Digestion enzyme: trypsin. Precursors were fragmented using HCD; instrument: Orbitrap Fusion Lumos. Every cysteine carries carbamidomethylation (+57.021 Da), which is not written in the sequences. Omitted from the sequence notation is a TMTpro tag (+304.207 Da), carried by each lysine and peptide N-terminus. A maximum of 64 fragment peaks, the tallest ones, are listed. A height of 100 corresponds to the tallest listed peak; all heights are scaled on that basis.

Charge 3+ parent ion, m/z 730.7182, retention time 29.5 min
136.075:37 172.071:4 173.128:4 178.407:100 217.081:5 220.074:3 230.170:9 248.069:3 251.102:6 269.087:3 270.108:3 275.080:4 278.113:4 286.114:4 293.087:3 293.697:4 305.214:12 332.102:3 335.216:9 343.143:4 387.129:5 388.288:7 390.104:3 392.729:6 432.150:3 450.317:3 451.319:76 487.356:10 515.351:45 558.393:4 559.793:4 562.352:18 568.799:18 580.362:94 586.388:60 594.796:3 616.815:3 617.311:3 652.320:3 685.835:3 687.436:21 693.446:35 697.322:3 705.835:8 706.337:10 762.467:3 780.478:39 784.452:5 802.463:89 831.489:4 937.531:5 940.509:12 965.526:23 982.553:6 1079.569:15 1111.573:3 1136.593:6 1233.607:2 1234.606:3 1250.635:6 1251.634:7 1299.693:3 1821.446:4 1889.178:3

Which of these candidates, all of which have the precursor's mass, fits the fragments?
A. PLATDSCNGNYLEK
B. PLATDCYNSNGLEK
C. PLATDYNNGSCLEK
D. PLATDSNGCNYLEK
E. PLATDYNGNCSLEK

Choice E (PLATDYNGNCSLEK).

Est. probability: 99%
Marked peaks: 451.319 is y1, 580.362 is y2, 693.446 is y3, 780.478 is y4, 940.509 is y5, 1111.573 is y7, 515.351 is b2, 586.388 is b3, 687.436 is b4, 802.463 is b5, 965.526 is b6, 1079.569 is b7, 1136.593 is b8, 1250.635 is b9, 562.352 is y2-H2O, 762.467 is y4-H2O, 685.835 is y9-H2O(2+), 784.452 is b5-H2O, 1233.607 is b9-NH3, 487.356 is a2, 558.393 is a3, 937.531 is a6, 172.071 is internal NG, 217.081 is internal TD, 220.074 is internal CS-CO, 248.069 is internal CS, 275.080 is internal NC, 278.113 is internal YN, 286.114 is internal NGN, 332.102 is internal GNC, 136.075 is imm Y, 305.214 is cleaved tag, 1234.606 is b9-NH3+i, 1251.634 is b9+i